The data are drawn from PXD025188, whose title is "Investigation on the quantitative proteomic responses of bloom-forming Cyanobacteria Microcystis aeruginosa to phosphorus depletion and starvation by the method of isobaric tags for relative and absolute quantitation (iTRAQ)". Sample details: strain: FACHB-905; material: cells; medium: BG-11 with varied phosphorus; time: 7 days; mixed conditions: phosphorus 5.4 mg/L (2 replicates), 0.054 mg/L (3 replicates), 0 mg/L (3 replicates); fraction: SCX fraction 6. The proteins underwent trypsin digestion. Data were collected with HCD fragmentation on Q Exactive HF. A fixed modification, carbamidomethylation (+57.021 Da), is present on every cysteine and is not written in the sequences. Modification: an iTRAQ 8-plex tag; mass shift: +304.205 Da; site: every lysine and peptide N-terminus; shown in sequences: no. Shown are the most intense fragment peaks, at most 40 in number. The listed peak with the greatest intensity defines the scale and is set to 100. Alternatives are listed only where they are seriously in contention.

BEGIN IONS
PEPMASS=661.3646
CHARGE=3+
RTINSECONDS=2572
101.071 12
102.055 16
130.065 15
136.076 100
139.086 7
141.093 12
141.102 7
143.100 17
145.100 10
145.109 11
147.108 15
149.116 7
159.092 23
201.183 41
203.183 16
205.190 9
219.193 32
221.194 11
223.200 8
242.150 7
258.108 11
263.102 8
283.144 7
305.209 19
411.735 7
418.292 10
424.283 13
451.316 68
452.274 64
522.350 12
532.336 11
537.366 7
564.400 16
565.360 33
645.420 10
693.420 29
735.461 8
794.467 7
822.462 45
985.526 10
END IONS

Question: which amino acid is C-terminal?
Lysine, symbol K.

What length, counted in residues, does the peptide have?
A total of 11 residues.

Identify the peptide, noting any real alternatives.
1) IFQEYIDGFNK (prob. 0.99)

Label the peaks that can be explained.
{"imm. Y": 136.076, "y1": 451.316, "b4": 822.462, "b2": 565.360, "b3": 693.420, "cleaved tag": 305.209, "imm. E": 102.055, "imm. Q": 101.071, "b5": 985.526, "b1": 418.292, "a2": 537.366, "a4": 794.467}

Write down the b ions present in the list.
b1, b2, b3, b4 and b5.

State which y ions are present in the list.
y1.

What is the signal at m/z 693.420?
m/z 693.420 is labelled b3, which refers to the first 3 residues (IFQ), charge 1+.